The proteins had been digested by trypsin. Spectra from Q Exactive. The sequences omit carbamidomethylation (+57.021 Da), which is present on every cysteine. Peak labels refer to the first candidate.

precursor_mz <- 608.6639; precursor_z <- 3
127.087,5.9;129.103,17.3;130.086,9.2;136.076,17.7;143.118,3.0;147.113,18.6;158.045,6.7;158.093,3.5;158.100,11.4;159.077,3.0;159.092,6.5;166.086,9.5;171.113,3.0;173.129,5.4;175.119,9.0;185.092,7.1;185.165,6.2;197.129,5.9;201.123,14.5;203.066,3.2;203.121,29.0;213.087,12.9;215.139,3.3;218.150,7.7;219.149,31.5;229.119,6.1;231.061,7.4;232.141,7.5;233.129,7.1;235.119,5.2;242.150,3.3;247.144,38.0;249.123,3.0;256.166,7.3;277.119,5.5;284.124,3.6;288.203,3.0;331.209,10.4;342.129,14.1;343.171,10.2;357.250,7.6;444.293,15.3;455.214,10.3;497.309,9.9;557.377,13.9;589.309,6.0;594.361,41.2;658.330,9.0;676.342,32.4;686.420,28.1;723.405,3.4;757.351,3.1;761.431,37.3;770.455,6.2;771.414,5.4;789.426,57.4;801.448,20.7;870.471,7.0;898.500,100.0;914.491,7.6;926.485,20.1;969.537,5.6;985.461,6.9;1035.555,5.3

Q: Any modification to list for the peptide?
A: None.

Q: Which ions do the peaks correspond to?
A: {"y1 +R": 175.119, "y2 +G": 232.141, "y3 +V": 331.209, "y4 +I": 444.293, "y5 +L": 557.377, "y6 +E": 686.420, "y7 +D": 801.448, "y8 +P": 898.500, "y9 +H": 1035.555, "b3 +RAD": 343.171, "b5 +VF": 589.309, "b6 +S": 676.342, "b7 +I": 789.426, "b8 +H": 926.485, "y1-NH3": 158.093, "b6-H2O": 658.330, "b7-H2O": 771.414, "a7": 761.431, "internal SI-CO": 173.129, "internal PD-CO": 185.092, "internal SI": 201.123, "internal PD": 213.087, "internal VF-CO": 219.149, "internal HP": 235.119, "internal VF": 247.144, "internal PDE": 342.129, "internal PDEL": 455.214}

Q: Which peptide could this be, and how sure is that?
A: RADVFSIHPDELIVGR
Probability correct: 0.99

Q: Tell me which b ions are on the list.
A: b3, b5, b6, b7 and b8.

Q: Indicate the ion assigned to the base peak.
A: m/z 898.500 represents y8, namely the last 8 residues (PDELIVGR), charge 1+.

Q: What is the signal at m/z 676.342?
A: The ion observed at m/z 676.342 is b6. It represents the first 6 residues (RADVFS), charge 1+.

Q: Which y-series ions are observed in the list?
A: y1, y2, y3, y4, y5, y6, y7, y8 and y9.